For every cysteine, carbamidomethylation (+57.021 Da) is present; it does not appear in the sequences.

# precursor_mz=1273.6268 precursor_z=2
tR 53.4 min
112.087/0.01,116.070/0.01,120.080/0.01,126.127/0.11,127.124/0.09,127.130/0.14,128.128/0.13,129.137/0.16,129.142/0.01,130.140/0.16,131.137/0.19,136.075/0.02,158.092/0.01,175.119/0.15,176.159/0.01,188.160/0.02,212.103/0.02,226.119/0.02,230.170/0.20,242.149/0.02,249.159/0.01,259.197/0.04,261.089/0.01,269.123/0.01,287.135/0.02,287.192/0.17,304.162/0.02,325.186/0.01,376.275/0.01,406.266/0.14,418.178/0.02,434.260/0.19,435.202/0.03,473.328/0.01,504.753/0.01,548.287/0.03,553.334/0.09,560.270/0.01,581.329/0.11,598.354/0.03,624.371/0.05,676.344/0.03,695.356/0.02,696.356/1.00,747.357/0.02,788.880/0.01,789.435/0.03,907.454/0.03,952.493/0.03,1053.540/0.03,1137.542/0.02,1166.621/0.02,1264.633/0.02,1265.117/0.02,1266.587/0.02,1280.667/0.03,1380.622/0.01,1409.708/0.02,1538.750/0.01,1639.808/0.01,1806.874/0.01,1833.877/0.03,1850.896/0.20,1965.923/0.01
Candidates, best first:
#1 TKGFFDPNTEENLTYLQLMER | probable, 90%
Formula: C113H172N28O37S
Error: +9.1 ppm
Intensity explained: 44%
Protein: Plectin (PLEC, Q15149)
Peaks accounted for:
112.087/0.01 <imm R-NH3>,116.070/0.01 <n/a>,120.080/0.01 <imm F>,126.127/0.11 <n/a>,127.124/0.09 <n/a>,127.130/0.14 <n/a>,128.128/0.13 <n/a>,129.137/0.16 <n/a>,129.142/0.01 <n/a>,130.140/0.16 <n/a>,131.137/0.19 <n/a>,136.075/0.02 <imm Y>,158.092/0.01 <y1-NH3>,175.119/0.15 <y1>,176.159/0.01 <n/a>,188.160/0.02 <n/a>,212.103/0.02 <internal PN>,226.119/0.02 <n/a>,230.170/0.20 <n/a>,242.149/0.02 <internal LQ>,249.159/0.01 <n/a>,259.197/0.04 <n/a>,261.089/0.01 <internal ME>,269.123/0.01 <n/a>,287.135/0.02 <y2-NH3>,287.192/0.17 <n/a>,304.162/0.02 <y2>,325.186/0.01 <n/a>,376.275/0.01 <n/a>,406.266/0.14 <n/a>,418.178/0.02 <y3-NH3>,434.260/0.19 <n/a>,435.202/0.03 <y3>,473.328/0.01 <n/a>,504.753/0.01 <n/a>,548.287/0.03 <y4>,553.334/0.09 <n/a>,560.270/0.01 <n/a>,581.329/0.11 <n/a>,598.354/0.03 <n/a>,624.371/0.05 <n/a>,676.344/0.03 <y5>,695.356/0.02 <n/a>,696.356/1.00 <y11-H2O++>,747.357/0.02 <b13++>,788.880/0.01 <n/a>,789.435/0.03 <y6>,907.454/0.03 <n/a>,952.493/0.03 <y7>,1053.540/0.03 <y8>,1137.542/0.02 <n/a>,1166.621/0.02 <y9>,1264.633/0.02 <n/a>,1265.117/0.02 <n/a>,1266.587/0.02 <n/a>,1280.667/0.03 <y10>,1380.622/0.01 <n/a>,1409.708/0.02 <y11>,1538.750/0.01 <y12>,1639.808/0.01 <y13>,1806.874/0.01 <n/a>,1833.877/0.03 <y15-NH3>,1850.896/0.20 <y15>,1965.923/0.01 <y16>

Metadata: The sample was taken from Homo sapiens. Experimental condition: strain: U1810; material: lung cancer cell line cells; time: 32 h after transfection; method: TMT-10plex, HiRIEF, Q Exactive. Fragmentation mode: HCD.